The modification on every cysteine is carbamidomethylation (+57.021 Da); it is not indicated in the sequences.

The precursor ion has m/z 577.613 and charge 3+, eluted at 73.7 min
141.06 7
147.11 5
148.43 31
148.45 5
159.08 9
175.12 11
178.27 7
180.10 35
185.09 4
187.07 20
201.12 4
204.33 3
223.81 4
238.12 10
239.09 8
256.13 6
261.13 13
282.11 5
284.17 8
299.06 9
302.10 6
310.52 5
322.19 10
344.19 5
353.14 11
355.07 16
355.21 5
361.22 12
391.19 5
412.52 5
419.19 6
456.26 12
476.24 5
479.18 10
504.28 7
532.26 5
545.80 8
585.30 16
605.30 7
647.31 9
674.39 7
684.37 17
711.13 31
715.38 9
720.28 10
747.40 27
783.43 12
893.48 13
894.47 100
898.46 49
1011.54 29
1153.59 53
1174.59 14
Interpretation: ADDPSAYIDVVETAHK
Est. probability: 99%
Modifications: none
Chemical formula: C75H115N19O28
Theoretical neutral mass: 1729.8159 Da
Share of listed intensity explained: 34%
Backbone bonds with an ion: 12 of 15
Protein: Clathrin heavy chain (g.39395, A0A1B6FIJ1)
Precursor neutral mass: 1729.817 Da
Explained peaks:
m/z 147.11: y1
m/z 159.08: a2
m/z 187.07: b2
m/z 238.12: PSA-18 internal
m/z 256.13: PSA internal
m/z 284.17: y2
m/z 302.10: b3
m/z 355.21: y3
m/z 419.19: PSAY internal
m/z 456.26: y4
m/z 585.30: y5
m/z 647.31: PSAYID internal
m/z 684.37: y6
m/z 715.38: y13^2
m/z 720.28: b7
m/z 783.43: y7
m/z 898.46: y8
m/z 1011.54: y9
m/z 1174.59: y10

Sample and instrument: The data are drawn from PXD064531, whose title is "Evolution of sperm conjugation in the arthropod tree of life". The sample: organism: Lepyronia quadrangularis; material: spermatostyles (pooled from several males); extract: SDS-PAGE gel slice, in-gel tryptic digest; fraction: gel slice 1. The digestion used trypsin. MS instrument: Orbitrap Fusion Lumos.